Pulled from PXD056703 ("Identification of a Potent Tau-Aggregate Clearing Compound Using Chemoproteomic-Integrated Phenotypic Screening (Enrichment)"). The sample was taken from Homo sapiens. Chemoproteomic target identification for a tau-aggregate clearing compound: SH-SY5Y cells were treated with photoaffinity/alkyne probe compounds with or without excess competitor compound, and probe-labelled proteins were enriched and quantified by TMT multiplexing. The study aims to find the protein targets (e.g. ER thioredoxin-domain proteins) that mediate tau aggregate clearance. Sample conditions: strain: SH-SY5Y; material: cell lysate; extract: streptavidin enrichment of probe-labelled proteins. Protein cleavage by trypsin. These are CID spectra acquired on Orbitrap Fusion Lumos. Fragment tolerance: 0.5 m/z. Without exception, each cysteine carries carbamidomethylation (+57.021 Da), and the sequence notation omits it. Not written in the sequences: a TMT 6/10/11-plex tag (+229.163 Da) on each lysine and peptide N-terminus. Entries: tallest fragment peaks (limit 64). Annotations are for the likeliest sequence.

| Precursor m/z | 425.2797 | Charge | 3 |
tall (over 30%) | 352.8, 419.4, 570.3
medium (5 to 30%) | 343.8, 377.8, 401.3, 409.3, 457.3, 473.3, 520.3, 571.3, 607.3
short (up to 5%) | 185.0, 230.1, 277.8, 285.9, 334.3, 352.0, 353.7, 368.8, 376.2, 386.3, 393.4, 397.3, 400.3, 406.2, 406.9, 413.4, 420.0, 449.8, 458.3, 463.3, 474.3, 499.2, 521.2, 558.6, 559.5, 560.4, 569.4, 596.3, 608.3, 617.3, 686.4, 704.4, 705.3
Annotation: 376.2 = y1 | 463.3 = y2 | 520.3 = y3 | 704.4 = y5 | 352.8 = y5(2+) | 570.3 = b3 | 377.8 = b5(2+) | 406.2 = b6(2+) | 449.8 = b7(2+) | 343.8 = y5-H2O(2+) | 457.3 = y7-H2O(2+) | 419.4 = parent-H2O(3+) | 521.2 = y3 M+1 | 571.3 = b3 M+1 | 705.3 = y5 M+1
First choice: LQVALGSK (50%) / INIQVTK (15%) / IQVLQSK (15%)
More than one sequence is compatible with the scan.